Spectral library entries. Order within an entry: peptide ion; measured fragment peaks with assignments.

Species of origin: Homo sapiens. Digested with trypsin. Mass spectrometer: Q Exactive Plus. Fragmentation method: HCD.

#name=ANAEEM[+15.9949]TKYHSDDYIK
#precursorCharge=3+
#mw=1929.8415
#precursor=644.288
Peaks
100.076,10
119.185,11
121.498,12
125.564,11
129.102,73 "y_1-18"
130.086,42 "y_1-17"
137.586,11
141.065,36
145.097,42
147.113,66 "y_1"
155.082,28
158.093,28 "a_2"
167.189,13
169.061,41 "b_2-17"
173.092,42
186.087,100 "b_2"
201.087,35
225.098,44
226.118,14
257.124,20 "b_3"
260.195,25 "y_2"
423.261,40 "y_3"
489.164,18
489.242,20
540.216,19
624.278,19
638.948,21
740.350,40 "y_6"
754.360,32
773.852,39
780.359,27
828.861,24 "y_13-18^2"
838.378,47
841.389,21
841.897,27
844.882,34
848.400,43
873.891,49
877.402,26 "y_7"
880.397,53
1040.474,26 "y_8"
1041.461,28
1054.470,29 "b_9"
1058.075,18
1064.573,29
$$$$
Posterior probability: 99%

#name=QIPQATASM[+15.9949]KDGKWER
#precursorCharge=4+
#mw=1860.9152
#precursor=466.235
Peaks
110.071,16
115.086,17
129.066,22
129.102,100
147.113,20
175.119,37 "y_1"
185.165,35
196.145,25
197.128,75
198.125,19
213.160,22
214.155,99 "a_2"
224.139,27 "b_2-18"
225.062,17
226.118,65
242.149,20 "b_2"
289.162,22
297.156,21 "internal PQA"
338.183,31 "y_5^2"
342.073,16
361.027,28
363.024,38
376.191,54
389.952,20
390.202,20
395.696,22 "y_6^2"
405.951,35 "y_14^4"
406.200,37 "y_14^4 isotope"
416.750,22
431.086,55
433.084,66
449.249,17 "b_4-18"
477.247,23
478.214,19
490.244,36 "y_3"
505.237,58
519.599,24
529.587,16
535.265,22
540.932,65 "y_14^3"
544.779,22 "y_9-64^2"
576.776,24 "y_9^2"
580.299,25 "y_10-64^2"
588.293,22
590.295,54
612.301,30 "y_10^2"
616.271,25
630.821,31 "y_11-64^2"
634.280,33
657.339,21 "y_5-18"
662.825,19 "y_11^2"
663.312,17
666.338,43 "y_12-64^2"
675.358,41 "y_5"
690.378,23
698.338,55 "y_12^2"
704.399,70
718.330,16
719.330,54
721.856,18
753.859,19 "y_13-17^2"
790.381,53 "y_6"
803.457,18
1318.655,15
$$$$
Posterior probability: 99%

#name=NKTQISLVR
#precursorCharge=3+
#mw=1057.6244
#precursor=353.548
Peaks
106.116,5
107.037,5
110.072,7
116.070,5
119.114,5
120.081,47
123.672,6
125.918,6
129.102,31
136.075,10
139.987,7
142.490,6
146.310,6
147.112,24
147.892,6
154.579,7
157.134,10
158.092,12 "y_1-17"
159.076,15
173.128,25
175.119,72 "y_1"
187.071,11
201.123,20
205.030,7
222.655,24
233.165,20
243.145,11 "b_2"
244.165,53
257.162,21 "y_2-17"
258.175,49
274.188,45 "y_2"
315.686,11
326.183,8 "b_3-18"
380.210,37
387.269,40 "y_3"
427.278,12
437.720,18
454.240,10 "b_4-18"
455.227,11 "b_4-17"
472.251,19 "b_4"
473.240,39
474.304,100 "y_4"
498.321,15
522.276,11
587.391,14 "y_5"
593.306,27
613.341,17
1042.922,10
$$$$
Posterior probability: 99%

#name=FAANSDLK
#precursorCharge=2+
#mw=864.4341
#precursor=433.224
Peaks
116.070,2
120.081,100 "F immonium"
122.286,3
123.586,2
129.102,12 "y_1-18"
130.086,4 "y_1-17"
131.081,5
136.075,2
143.081,3 "internal AA"
146.293,2
147.113,9 "y_1"
159.077,2
161.092,4
175.119,9
186.087,5 "internal AN"
191.118,46 "a_2"
202.082,6 "internal NS"
219.112,24 "b_2"
260.197,31 "y_2"
317.110,5 "internal NSD"
344.978,9
346.976,8
361.027,8
363.024,17
371.120,5
375.224,6 "y_3"
388.145,14 "internal ANSD"
415.033,12
417.037,3
459.183,7
462.255,10 "y_4"
473.236,4
478.277,5
501.227,3
576.293,12 "y_5"
647.337,66 "y_6"
677.379,5
707.350,3
718.373,48 "y_7"
$$$$
Posterior probability: 99%

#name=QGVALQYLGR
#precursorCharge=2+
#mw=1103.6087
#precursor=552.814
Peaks
102.417,6
104.688,6
110.071,23
120.081,54
120.088,7
129.102,42
130.065,7
136.075,20 "Y immonium"
142.298,8
147.113,13
159.091,15
168.077,9 "b_2-18"
175.119,24 "y_1"
186.087,12 "b_2"
187.243,12
207.113,11
217.136,31
223.156,15
233.164,19
240.134,11
245.131,25
248.162,12
251.149,11
268.131,16 "b_3-17"
285.157,16 "b_3"
301.129,24
312.298,10
316.167,19
324.145,13
335.194,14
338.185,13 "b_4-18"
339.164,20 "b_4-17"
340.947,9
387.930,12
412.297,11
414.215,15
435.266,11
448.199,16
508.291,27 "y_4"
543.809,100 "precursor-18^2"
562.292,15
564.307,12
565.309,16
575.337,11
616.809,17
636.346,51 "y_5"
675.379,36
676.378,39
679.330,10
681.345,17
749.426,34 "y_6"
788.454,15
798.398,11
820.469,54 "y_7"
859.472,11
860.509,66
882.383,14
919.540,14 "y_8"
980.453,16
981.467,20
1094.530,19
1095.552,18
$$$$
Posterior probability: 99%